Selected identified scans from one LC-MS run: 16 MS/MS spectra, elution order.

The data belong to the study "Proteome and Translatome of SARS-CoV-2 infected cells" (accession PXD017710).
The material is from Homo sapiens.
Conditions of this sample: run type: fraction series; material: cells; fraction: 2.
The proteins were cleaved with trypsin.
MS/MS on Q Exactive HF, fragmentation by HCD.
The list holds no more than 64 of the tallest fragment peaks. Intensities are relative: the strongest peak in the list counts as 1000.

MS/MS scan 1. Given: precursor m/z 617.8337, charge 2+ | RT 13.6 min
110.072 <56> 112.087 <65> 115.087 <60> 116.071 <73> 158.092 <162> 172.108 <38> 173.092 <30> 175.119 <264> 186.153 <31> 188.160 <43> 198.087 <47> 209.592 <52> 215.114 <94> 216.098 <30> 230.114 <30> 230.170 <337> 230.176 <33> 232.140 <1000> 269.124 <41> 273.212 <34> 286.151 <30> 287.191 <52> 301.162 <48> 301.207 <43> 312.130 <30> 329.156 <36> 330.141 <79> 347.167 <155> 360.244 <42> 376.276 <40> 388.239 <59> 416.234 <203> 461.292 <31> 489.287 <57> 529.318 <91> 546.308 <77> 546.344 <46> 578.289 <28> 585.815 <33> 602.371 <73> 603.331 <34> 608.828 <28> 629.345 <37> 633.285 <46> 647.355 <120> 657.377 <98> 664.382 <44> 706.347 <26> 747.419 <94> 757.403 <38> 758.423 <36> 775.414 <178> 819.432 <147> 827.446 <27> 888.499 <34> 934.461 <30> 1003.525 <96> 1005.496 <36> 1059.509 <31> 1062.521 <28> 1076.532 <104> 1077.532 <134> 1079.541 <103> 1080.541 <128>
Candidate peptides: {"(tmt)-ADLQTSSQR": 0.99}
Theoretical neutral mass: 1233.6516 Da; Protein's organism: Homo sapiens
Annotation:
ion	m/z
R-17 immonium	112.09
y1-17	158.09
y1	175.12
cleaved tag	230.17
a1	273.21
y2-17	286.15
b1	301.21
a2	388.24
b2	416.23
b3	529.32
y5	578.29
precursor-18^2	608.83
b4	657.38
y6	706.35
b5	758.42
y7	819.43
b6-18	827.45
y8	934.46

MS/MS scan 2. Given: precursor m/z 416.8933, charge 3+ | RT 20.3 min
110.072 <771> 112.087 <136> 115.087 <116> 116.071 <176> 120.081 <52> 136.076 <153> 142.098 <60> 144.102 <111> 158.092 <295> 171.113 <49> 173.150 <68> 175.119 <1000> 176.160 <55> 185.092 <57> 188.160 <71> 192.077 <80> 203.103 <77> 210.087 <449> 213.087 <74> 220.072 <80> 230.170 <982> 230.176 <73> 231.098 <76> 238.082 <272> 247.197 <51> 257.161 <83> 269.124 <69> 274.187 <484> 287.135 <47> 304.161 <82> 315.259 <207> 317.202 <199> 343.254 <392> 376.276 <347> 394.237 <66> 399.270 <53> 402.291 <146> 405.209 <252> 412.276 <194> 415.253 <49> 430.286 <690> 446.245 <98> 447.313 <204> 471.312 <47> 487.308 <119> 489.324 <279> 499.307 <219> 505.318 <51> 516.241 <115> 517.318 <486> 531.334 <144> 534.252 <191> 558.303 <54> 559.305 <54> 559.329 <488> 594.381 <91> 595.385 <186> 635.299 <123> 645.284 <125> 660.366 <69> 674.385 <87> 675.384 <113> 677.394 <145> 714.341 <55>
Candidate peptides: {"(tmt)-ISSPTETER": 0.99}
Theoretical neutral mass: 1247.6560 Da; Protein's organism: Homo sapiens
Annotation:
ion	m/z
R-17 immonium	112.09
y1-17	158.09
y1	175.12
cleaved tag	230.17
y2-17	287.14
y2	304.16
a1	315.26
b1	343.25
a2	402.29
y3	405.21
b2-18	412.28
b2	430.29
a3	489.32
b3-18	499.31
y4-18	516.24
b3	517.32
y4	534.25
y5	635.30
y6-18	714.34

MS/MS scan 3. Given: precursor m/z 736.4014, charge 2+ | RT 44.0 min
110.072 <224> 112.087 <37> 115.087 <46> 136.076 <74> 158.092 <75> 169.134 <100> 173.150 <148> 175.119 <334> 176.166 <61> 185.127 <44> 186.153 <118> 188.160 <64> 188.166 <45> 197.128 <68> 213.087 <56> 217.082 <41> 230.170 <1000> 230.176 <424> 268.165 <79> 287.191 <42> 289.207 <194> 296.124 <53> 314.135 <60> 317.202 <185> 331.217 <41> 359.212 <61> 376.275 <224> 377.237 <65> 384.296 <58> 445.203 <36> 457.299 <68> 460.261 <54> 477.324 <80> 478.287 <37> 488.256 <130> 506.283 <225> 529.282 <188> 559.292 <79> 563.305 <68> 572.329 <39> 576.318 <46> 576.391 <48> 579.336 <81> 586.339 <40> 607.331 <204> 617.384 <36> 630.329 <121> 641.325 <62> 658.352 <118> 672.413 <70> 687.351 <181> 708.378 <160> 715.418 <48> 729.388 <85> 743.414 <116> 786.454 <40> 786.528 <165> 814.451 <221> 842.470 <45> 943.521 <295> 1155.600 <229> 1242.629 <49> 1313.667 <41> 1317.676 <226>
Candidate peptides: {"(tmt)-SPDTLAPVASER": 0.99}
Theoretical neutral mass: 1470.7881 Da; Protein's organism: Homo sapiens
Annotation:
ion	m/z
R-17 immonium	112.09
y1-17	158.09
y1	175.12
cleaved tag	230.17
APV internal	268.17
a1	289.21
PDT-18 internal	296.12
PDT internal	314.14
b1	317.20
y4-17	445.20
b3	529.28
b4	630.33
y6-17	641.33
y6	658.35
a5	715.42
y7	729.39
b5	743.41
a6	786.45
b6	814.45
y8	842.47
y9	943.52
y11	1155.60
Likely also present: (tmt)-EEAQPIVTK(tmt) (2+), giving y1 376.28, y2 477.32, b2 488.26, b3 559.29, y3 576.39, b4 687.35, y5 786.53

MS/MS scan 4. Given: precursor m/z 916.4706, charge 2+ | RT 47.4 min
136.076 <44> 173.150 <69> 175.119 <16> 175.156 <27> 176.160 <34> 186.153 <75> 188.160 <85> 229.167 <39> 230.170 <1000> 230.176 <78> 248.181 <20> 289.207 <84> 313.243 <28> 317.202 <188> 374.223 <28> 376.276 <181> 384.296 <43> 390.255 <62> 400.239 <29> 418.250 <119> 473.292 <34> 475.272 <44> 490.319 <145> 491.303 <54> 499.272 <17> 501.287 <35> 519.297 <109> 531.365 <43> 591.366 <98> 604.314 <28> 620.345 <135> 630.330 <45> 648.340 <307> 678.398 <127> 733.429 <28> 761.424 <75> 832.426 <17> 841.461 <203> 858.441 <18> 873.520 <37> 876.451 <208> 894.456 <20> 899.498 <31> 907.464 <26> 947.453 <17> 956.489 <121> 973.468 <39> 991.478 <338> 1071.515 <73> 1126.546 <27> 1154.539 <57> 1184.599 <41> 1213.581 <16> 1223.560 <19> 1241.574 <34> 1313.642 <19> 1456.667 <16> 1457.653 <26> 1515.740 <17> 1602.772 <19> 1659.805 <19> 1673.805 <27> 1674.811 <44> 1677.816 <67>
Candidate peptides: {"(tmt)-STTELDDYSTNK(tmt)": 0.99}
Theoretical neutral mass: 1830.9253 Da; Protein's organism: Homo sapiens
Annotation:
ion	m/z
Y immonium	136.08
cleaved tag	230.17
a1	289.21
b1	317.20
y1	376.28
a2	390.26
b2-18	400.24
b2	418.25
y2-17	473.29
y2	490.32
a3	491.30
b3-18	501.29
b3	519.30
y3	591.37
a4	620.35
b4-18	630.33
b4	648.34
y4	678.40
a5	733.43
b5	761.42
y5	841.46
b6-18	858.44
b6	876.45
precursor-18^2	907.46
y6	956.49
b7-18	973.47
b7	991.48
y7	1071.52
a8	1126.55
b8	1154.54
y8	1184.60
a9	1213.58
b9-18	1223.56
b9	1241.57
y9	1313.64
b11	1456.67
y11	1515.74

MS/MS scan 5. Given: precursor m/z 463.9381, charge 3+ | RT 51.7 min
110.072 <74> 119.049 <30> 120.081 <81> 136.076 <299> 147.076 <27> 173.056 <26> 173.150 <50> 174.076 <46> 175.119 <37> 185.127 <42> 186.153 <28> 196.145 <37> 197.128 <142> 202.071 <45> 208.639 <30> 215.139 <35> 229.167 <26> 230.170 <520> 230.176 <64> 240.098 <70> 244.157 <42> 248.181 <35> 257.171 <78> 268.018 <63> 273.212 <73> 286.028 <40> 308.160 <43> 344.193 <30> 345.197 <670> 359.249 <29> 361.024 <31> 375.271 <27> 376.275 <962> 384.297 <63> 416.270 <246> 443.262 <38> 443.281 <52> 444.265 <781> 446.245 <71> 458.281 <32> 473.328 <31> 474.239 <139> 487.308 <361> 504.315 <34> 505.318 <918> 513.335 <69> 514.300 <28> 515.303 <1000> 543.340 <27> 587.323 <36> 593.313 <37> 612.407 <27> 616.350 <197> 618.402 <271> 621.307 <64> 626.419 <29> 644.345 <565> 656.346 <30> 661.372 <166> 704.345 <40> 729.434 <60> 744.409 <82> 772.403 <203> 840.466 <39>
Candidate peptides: {"(tmt)-DVAEQLEK(tmt)": 0.99}
Theoretical neutral mass: 1388.7917 Da; Protein's organism: Homo sapiens
Annotation:
ion	m/z
cleaved tag	230.17
y2-18^2	244.16
b1	345.20
y1-17	359.25
y1	376.28
a2	416.27
b2	444.27
a3	487.31
y2	505.32
y7-18^2	514.30
b3	515.30
a4	616.35
y3	618.40
b4	644.35
y4-17	729.43
a5	744.41
b5	772.40

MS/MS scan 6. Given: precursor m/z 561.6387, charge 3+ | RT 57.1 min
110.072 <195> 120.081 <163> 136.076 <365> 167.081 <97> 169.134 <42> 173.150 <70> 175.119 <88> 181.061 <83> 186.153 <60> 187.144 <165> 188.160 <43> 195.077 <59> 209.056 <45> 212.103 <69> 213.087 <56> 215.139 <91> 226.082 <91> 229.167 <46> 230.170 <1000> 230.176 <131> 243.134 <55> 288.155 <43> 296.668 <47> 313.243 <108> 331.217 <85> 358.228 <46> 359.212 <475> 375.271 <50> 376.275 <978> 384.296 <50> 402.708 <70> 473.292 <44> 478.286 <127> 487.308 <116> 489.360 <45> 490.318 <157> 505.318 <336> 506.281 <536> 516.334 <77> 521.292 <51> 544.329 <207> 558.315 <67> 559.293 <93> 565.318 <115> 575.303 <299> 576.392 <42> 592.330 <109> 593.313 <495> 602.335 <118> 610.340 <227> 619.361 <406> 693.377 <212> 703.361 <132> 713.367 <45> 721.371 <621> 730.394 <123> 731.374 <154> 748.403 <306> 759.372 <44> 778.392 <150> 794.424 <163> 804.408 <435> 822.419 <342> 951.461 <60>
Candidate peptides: {"(tmt)-EFSQTLENEK(tmt)": 0.99}
Theoretical neutral mass: 1681.8929 Da; Protein's organism: Homo sapiens
Annotation:
ion	m/z
F immonium	120.08
TL-28 internal	187.14
TL internal	215.14
cleaved tag	230.17
LE internal	243.13
a1	331.22
b1	359.21
y1	376.28
a2	478.29
y2-18	487.31
y2	505.32
b2	506.28
a3	565.32
b3-18	575.30
b3	593.31
y3-17	602.34
y3	619.36
a4	693.38
b4-18	703.36
b4	721.37
y4-18	730.39
y4-17	731.37
y4	748.40
a5	794.42
b5-18	804.41
b5	822.42

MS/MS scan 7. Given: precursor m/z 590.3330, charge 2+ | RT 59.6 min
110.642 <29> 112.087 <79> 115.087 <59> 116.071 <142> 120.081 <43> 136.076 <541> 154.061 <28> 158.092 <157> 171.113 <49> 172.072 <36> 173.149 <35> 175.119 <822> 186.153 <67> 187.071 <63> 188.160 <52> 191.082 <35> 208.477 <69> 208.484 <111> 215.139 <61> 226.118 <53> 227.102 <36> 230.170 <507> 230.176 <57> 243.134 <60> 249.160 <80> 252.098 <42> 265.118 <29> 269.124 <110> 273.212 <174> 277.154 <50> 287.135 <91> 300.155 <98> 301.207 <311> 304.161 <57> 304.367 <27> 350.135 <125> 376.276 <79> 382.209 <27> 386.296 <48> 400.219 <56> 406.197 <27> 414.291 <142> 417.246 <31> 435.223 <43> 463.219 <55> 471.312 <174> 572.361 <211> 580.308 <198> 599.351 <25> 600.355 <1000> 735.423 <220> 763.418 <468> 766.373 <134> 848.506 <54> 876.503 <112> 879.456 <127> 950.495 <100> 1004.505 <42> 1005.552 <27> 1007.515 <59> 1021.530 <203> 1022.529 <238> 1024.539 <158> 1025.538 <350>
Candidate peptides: {"(tmt)-ALGEYLER": 0.99}
Theoretical neutral mass: 1178.6498 Da; Protein's organism: Homo sapiens
Annotation:
ion	m/z
R-17 immonium	112.09
Y immonium	136.08
y1-17	158.09
LG internal	171.11
y1	175.12
GE internal	187.07
LE-28 internal	215.14
cleaved tag	230.17
LE internal	243.13
YL-28 internal	249.16
a1	273.21
YL internal	277.15
y2-17	287.14
LGE internal	300.16
b1	301.21
y2	304.16
GEY internal	350.14
a2	386.30
y3-17	400.22
EYL internal	406.20
b2	414.29
y3	417.25
LGEY internal	463.22
b3	471.31
a4	572.36
y4	580.31
b4	600.36
a5	735.42
b5	763.42
y6	766.37
a6	848.51
b6	876.50
y7	879.46
b7	1005.55

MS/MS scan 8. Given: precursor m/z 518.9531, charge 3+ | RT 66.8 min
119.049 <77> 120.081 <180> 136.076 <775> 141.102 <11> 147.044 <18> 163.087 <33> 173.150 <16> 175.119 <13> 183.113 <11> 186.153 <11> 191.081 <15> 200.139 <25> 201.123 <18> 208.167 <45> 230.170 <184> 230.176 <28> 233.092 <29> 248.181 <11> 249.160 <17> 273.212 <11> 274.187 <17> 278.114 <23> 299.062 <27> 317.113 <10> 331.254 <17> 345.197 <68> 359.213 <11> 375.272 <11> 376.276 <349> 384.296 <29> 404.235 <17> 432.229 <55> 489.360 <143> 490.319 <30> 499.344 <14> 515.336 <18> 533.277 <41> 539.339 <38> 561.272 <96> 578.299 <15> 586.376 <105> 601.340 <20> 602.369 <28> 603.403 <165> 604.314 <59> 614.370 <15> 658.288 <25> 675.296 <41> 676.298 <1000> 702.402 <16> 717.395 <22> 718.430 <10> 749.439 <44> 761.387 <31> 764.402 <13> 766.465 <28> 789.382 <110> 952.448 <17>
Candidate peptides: {"(tmt)-DSEDIYNLK(tmt)": 0.99}
Theoretical neutral mass: 1553.8343 Da; Protein's organism: Homo sapiens
Annotation:
ion	m/z
Y immonium	136.08
cleaved tag	230.17
YN internal	278.11
b1	345.20
y1	376.28
a2	404.24
b2	432.23
y2	489.36
a3	533.28
b3	561.27
y3-17	586.38
y3	603.40
b4-18	658.29
b4	676.30
y4-17	749.44
a5	761.39
y4	766.47
b5	789.38
b6	952.45

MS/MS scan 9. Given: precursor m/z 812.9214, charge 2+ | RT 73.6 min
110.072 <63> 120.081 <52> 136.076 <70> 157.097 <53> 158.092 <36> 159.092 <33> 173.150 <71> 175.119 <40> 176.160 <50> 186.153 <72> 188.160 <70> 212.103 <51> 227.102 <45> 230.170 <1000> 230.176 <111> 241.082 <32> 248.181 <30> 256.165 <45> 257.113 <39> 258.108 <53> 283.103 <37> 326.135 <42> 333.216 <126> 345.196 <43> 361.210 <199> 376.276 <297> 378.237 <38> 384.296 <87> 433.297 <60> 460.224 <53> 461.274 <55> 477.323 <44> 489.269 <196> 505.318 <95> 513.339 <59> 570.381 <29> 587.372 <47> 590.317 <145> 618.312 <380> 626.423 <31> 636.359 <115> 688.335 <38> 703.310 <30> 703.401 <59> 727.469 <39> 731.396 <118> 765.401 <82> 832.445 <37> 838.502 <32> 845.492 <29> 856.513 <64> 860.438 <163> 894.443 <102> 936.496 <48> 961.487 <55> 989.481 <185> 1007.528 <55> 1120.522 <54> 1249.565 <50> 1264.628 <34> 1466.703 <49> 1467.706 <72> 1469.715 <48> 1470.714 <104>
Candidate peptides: {"(tmt)-MQEIEEMEK(tmt)": 0.99}
Theoretical neutral mass: 1623.8254 Da; Protein's organism: Homo sapiens
Annotation:
ion	m/z
cleaved tag	230.17
QE internal	258.11
a1	333.22
b1	361.21
y1	376.28
a2	461.27
b2	489.27
y2	505.32
a3	590.32
b3	618.31
y3	636.36
a4	703.40
b4	731.40
y4	765.40
a5	832.45
b5	860.44
y5	894.44
a6	961.49
b6	989.48
y6	1007.53
b7	1120.52
b8	1249.57
y8	1264.63

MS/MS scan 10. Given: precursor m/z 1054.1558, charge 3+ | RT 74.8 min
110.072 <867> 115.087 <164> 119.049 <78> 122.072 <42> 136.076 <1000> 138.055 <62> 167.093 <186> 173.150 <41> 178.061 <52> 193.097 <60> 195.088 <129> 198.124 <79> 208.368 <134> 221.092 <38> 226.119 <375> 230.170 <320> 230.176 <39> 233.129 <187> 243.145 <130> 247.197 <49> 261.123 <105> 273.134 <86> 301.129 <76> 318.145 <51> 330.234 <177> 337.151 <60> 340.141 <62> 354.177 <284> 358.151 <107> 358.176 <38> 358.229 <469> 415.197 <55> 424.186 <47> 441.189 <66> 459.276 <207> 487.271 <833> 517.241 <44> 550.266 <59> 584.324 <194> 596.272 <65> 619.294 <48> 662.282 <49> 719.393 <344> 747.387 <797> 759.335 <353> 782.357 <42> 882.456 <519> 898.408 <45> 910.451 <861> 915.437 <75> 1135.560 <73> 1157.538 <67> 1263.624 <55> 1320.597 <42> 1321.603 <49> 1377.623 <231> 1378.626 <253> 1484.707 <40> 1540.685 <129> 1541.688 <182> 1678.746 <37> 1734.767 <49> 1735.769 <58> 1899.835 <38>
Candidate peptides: {"(tmt)-QEPYYPQQYGHYGYNQRPPYGYY": 0.99}
Theoretical neutral mass: 3159.4354 Da
Annotation:
ion	m/z
H immonium	110.07
Y immonium	136.08
GH-28 internal	167.09
YG-28 internal	193.10
GH internal	195.09
PQ-28 internal	198.12
YG internal	221.09
PQ internal	226.12
cleaved tag	230.17
PY-28 internal	233.13
PY internal	261.12
HY-28 internal	273.13
HY internal	301.13
PYG internal	318.15
a1	330.23
PQQ internal	354.18
YGH internal	358.15
PPY internal	358.18
b1	358.23
PPYG internal	415.20
PYY internal	424.19
a2	459.28
b2	487.27
YPQQ internal	517.24
b3	584.32
y5	662.28
a4	719.39
b4	747.39
y6	759.34
a5	882.46
y7-17	898.41
b5	910.45
y7	915.44
b7	1135.56
y9	1157.54
b8	1263.62
y10	1320.60
y10 iso1	1321.60
y11	1377.62
y11 iso1	1378.63
y12	1540.69
y12 iso1	1541.69
y14	1734.77
y14 iso1	1735.77

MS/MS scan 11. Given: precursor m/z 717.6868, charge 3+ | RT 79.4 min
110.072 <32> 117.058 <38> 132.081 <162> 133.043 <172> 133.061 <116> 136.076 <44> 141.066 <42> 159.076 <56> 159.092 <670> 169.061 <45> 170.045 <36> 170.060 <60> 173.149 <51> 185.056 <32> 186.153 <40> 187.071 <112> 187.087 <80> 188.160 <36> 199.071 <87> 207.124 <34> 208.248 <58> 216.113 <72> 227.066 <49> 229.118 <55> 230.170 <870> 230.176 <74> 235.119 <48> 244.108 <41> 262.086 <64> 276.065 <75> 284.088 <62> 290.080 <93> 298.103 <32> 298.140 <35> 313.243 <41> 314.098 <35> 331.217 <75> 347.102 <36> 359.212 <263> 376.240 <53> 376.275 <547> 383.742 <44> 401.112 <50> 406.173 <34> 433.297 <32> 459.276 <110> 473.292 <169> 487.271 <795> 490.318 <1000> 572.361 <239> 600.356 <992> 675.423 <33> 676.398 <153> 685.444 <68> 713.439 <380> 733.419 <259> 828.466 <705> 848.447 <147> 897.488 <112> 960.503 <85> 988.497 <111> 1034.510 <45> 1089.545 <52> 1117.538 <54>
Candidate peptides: {"(tmt)-EQLLDC(cam)EGEDGWNK(tmt)": 0.99}
Theoretical neutral mass: 2150.0356 Da
Annotation:
ion	m/z
C(cam) immonium	133.04
EG-28 internal	159.08
W immonium	159.09
EG-18 internal	169.06
EG internal	187.07
GW-28 internal	216.11
LD internal	229.12
cleaved tag	230.17
GW internal	244.11
C(cam)E-28 internal	262.09
DC(cam) internal	276.07
C(cam)E internal	290.08
a1	331.22
C(cam)EG internal	347.10
b1	359.21
y1	376.28
a2	459.28
y2-17	473.29
b2	487.27
y2	490.32
a3	572.36
b3	600.36
y3	676.40
a4	685.44
b4	713.44
y4	733.42
b5	828.47
y5	848.45
a6	960.50
b6	988.50
y7	1034.51
a7	1089.55
b7	1117.54

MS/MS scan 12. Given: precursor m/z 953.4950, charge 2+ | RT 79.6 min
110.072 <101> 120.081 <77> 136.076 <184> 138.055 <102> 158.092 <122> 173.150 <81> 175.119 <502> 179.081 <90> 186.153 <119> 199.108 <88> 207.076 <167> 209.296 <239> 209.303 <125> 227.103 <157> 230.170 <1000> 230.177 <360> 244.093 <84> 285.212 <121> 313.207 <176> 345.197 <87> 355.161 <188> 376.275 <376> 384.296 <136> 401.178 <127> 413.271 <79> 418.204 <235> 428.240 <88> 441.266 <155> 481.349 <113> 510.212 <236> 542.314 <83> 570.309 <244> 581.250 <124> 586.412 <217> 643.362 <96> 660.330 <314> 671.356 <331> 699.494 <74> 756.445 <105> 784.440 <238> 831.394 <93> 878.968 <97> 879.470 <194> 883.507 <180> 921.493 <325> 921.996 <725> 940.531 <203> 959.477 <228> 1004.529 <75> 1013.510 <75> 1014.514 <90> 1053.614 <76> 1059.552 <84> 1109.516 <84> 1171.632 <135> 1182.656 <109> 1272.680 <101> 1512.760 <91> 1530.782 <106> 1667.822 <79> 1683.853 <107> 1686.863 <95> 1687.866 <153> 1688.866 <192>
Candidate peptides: {"(tmt)-M(ox)QETLVGLELENER": 0.99}
Theoretical neutral mass: 1904.9716 Da; Protein's organism: Homo sapiens
Annotation:
ion	m/z
y1-17	158.09
y1	175.12
cleaved tag	230.17
y3-17	401.18
y3	418.20
b2-64	441.27
b3-64	570.31
y5	660.33
b4-64	671.36
b5-64	784.44
b6-64	883.51
precursor-64^2	921.49
b7-64	940.53
y8	959.48
b7	1004.53
b8-64	1053.61
y10	1171.63
b9-64	1182.66
y11	1272.68
y13-17	1512.76

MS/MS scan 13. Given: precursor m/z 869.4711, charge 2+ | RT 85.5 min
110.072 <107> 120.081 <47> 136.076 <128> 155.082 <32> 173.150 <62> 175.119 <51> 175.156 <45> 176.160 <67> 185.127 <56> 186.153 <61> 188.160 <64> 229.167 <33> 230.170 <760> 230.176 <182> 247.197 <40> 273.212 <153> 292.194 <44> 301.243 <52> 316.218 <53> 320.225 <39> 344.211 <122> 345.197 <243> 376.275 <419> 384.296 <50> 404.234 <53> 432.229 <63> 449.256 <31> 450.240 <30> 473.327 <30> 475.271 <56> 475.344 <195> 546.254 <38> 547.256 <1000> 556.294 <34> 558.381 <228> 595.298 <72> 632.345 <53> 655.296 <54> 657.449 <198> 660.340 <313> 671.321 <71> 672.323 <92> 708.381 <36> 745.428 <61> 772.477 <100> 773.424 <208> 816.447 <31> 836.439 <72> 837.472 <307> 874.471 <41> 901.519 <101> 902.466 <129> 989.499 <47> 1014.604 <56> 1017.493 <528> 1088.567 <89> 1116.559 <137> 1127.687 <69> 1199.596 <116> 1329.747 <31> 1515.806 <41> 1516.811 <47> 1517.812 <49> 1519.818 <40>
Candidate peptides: {"(tmt)-DSDIIEDVM(ox)VK(tmt)": 0.99}
Theoretical neutral mass: 1736.9272 Da; Protein's organism: Homo sapiens
Annotation:
ion	m/z
cleaved tag	230.17
b1	345.20
y1	376.28
a2	404.23
b2	432.23
y2	475.34
b3	547.26
y3-64	558.38
a4	632.35
y4-64	657.45
b4	660.34
a5	745.43
y5-64	772.48
b5	773.42
precursor-64^2	837.47
a6	874.47
y6-64	901.52
b6	902.47
a7	989.50
y7-64	1014.60
b7	1017.49
a8	1088.57
b8	1116.56
y8-64	1127.69
b9-64	1199.60
y10-64	1329.75

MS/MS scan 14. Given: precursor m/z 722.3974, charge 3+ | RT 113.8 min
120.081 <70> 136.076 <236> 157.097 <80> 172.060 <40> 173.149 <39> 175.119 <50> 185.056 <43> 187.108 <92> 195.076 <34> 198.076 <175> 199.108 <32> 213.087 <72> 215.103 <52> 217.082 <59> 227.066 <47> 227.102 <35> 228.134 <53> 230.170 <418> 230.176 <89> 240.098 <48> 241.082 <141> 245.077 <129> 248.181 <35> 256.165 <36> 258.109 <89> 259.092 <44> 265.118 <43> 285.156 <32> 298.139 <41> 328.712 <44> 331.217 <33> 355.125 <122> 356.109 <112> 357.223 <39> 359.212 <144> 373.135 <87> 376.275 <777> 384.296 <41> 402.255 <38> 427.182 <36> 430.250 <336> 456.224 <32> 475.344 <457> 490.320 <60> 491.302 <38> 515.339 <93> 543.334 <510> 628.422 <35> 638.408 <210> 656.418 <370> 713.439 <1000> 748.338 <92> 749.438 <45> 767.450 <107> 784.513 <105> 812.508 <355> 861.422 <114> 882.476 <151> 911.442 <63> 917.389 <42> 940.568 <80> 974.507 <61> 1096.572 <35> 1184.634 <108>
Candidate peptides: {"(tmt)-EALLGVQEDVDEYVK(tmt)": 0.99}
Theoretical neutral mass: 2164.1669 Da; Protein's organism: Homo sapiens
Annotation:
ion	m/z
Y immonium	136.08
GV internal	157.10
DV-28 internal	187.11
DV internal	215.10
ED-28 internal	217.08
ED-18 internal	227.07
VQ internal	228.13
cleaved tag	230.17
QE-18 internal	240.10
ED internal	245.08
QE internal	258.11
GVQ internal	285.16
a1	331.22
QED-18 internal	355.13
b1	359.21
QED internal	373.14
y1	376.28
a2	402.26
b2	430.25
y2	475.34
a3	515.34
b3	543.33
a4	628.42
y3	638.41
b4	656.42
b5	713.44
y4-18	749.44
y4	767.45
a6	784.51
b6	812.51
y5	882.48
b7	940.57
y7	1096.57
b9	1184.63

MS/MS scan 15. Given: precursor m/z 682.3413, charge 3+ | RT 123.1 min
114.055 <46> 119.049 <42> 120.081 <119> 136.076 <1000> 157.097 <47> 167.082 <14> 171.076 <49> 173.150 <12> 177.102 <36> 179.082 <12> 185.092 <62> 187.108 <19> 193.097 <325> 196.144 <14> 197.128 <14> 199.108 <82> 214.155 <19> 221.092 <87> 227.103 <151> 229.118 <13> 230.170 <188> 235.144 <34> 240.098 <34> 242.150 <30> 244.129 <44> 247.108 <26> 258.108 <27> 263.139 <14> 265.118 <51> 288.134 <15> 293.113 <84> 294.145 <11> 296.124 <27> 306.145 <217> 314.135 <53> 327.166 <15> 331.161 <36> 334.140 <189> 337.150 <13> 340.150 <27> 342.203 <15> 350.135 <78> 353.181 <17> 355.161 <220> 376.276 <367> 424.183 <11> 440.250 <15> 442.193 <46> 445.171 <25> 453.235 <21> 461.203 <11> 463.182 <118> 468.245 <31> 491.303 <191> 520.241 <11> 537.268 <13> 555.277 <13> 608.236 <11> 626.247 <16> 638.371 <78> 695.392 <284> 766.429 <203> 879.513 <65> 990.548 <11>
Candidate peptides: {"(ac)-AGYEYVSPEQLAGFDK(tmt)": 0.99}
Theoretical neutral mass: 2043.9992 Da; Protein's organism: Homo sapiens
Annotation:
ion	m/z
b1	114.06
F immonium	120.08
Y immonium	136.08
SP-28 internal	157.10
SP-18 internal	167.08
b2	171.08
SP internal	185.09
VS internal	187.11
GY-28 internal	193.10
PE-28 internal	199.11
QL-28 internal	214.16
GY internal	221.09
PE internal	227.10
cleaved tag	230.17
YV-28 internal	235.14
EQ-18 internal	240.10
QL internal	242.15
EQ internal	258.11
YV internal	263.14
YE-28 internal	265.12
YE internal	293.11
SPE-18 internal	296.12
a3	306.15
SPE internal	314.14
b3	334.14
PEQ-18 internal	337.15
GYE internal	350.14
PEQ internal	355.16
y1	376.28
SPEQ internal	442.19
b4-18	445.17
b4	463.18
PEQL internal	468.25
y2	491.30
b5-18	608.24
b5	626.25
y3	638.37
y4	695.39
y5	766.43
y6	879.51
y7-17	990.55

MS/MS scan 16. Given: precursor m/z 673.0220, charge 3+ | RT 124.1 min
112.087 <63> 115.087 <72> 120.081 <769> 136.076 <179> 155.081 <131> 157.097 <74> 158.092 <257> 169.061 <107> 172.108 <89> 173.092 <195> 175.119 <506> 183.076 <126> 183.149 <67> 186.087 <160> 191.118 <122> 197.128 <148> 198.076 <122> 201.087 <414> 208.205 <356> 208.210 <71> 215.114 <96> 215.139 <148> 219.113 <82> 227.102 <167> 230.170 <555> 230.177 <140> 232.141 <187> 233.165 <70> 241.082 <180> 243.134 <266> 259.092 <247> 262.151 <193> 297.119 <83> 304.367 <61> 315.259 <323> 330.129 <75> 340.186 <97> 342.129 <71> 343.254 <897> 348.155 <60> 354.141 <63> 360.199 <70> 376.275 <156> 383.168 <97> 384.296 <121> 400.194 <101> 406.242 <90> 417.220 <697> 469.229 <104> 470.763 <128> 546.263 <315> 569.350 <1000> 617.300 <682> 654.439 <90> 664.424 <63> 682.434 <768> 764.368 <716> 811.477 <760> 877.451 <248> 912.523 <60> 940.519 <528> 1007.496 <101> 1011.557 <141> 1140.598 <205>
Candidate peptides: {"(tmt)-IPELEEAELFAEGQGR": 0.99}
Theoretical neutral mass: 2016.0367 Da; Protein's organism: Homo sapiens
Annotation:
ion	m/z
R-17 immonium	112.09
F immonium	120.08
y1-17	158.09
EA-28 internal	173.09
y1	175.12
EA-18 internal	183.08
GQ internal	186.09
FA-28 internal	191.12
EA internal	201.09
y2-17	215.11
EL-28 internal	215.14
FA internal	219.11
PE internal	227.10
cleaved tag	230.17
y2	232.14
EE-18 internal	241.08
EL internal	243.13
EE internal	259.09
a1	315.26
EEA internal	330.13
PEL internal	340.19
b1	343.25
FAE internal	348.16
y3	360.20
y4-17	400.19
y4	417.22
PELE internal	469.23
y5	546.26
b3	569.35
y6	617.30
a4	654.44
b4-18	664.42
b4	682.43
y7	764.37
b5	811.48
y8	877.45
a6	912.52
b6	940.52
b7	1011.56
b8	1140.60